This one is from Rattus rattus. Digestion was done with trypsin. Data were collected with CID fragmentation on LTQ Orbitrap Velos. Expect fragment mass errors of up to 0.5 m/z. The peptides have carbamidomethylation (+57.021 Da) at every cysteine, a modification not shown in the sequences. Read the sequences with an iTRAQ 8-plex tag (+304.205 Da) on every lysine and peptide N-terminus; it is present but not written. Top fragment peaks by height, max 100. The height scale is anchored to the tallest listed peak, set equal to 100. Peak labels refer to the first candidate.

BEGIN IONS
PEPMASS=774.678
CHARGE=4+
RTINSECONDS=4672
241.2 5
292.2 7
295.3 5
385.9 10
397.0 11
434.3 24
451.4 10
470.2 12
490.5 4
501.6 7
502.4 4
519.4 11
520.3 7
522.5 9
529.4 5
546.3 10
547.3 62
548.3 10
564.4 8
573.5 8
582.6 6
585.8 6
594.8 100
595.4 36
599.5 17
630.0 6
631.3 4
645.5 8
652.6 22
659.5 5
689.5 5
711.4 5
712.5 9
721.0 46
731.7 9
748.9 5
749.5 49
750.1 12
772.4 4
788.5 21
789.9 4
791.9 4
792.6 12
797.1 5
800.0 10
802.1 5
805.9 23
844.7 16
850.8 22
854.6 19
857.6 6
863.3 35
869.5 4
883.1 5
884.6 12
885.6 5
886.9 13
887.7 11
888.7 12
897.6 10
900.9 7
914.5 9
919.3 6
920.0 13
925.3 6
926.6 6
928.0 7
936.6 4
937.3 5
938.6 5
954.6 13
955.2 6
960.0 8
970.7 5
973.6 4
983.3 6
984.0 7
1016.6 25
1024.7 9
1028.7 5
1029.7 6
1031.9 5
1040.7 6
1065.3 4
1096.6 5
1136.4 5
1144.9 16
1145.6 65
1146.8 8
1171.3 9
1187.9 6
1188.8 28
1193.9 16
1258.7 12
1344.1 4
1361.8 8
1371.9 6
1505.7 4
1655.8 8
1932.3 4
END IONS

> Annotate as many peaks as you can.
y(1) +K: 451.4
y(4) +RGQ: 792.6
y(4)++: 397.0
y(7)++ +LAD: 546.3
y(8) +P: 1188.8
y(8)++: 594.8
y(9)++ +D: 652.6
y(10)++ +H: 721.0
y(11)++ +G: 749.5
y(12)++ +L: 805.9
y(13)++ +N: 863.3
y(16)++ +ELL: 1040.7
y(21)+++: 850.8
b(1) +E: 434.3
b(2) +L: 547.3
b(5) +PSG: 788.5
b(7) +VE: 1016.6
b(8) +E: 1145.6
b(9) +L: 1258.7
b(10) +L: 1371.9
b(12)++ +NL: 800.0
b(13) +G: 1655.8
b(15)++ +HD: 954.6
y(12)-H2O++: 797.1
b(2)-H2O: 529.4
b(6)-H2O: 869.5
a(2): 519.4
b(2) isotope: 548.3

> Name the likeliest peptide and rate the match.
ELPSGVEELLNLGHDPLADRGQK
Match confidence: confident